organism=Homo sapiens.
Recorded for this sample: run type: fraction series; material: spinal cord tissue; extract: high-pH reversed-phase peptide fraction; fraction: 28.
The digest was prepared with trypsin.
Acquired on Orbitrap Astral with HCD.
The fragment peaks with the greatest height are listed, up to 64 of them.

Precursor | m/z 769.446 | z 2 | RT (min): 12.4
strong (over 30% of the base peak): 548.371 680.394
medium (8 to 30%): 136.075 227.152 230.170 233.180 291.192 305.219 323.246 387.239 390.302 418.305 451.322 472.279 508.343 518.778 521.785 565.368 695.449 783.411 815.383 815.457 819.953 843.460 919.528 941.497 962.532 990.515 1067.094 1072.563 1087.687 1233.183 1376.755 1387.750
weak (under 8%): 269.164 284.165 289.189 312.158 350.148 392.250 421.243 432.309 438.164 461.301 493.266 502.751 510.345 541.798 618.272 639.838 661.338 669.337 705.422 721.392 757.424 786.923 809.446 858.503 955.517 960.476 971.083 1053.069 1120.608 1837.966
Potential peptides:
1) [TMTpro]-LFDYFPK[TMTpro]: 99%
Molecular formula: C64[13C]14H114N10[15N]4O17 | Theoretical neutral mass: 1536.8837 Da | Matched intensity: 43% | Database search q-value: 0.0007 | Observed mass: 1536.877 Da
Peaks accounted for: 136.075 immonium Y; 390.302 a1; 418.305 b1; 421.243 y4-NH3²⁺; 451.322 y1; 548.371 y2; 565.368 b2; 680.394 b3; 695.449 y3; 843.460 b4; 858.503 y4; 955.517 y5-H2O; 962.532 a5; 990.515 b5; 1120.608 y6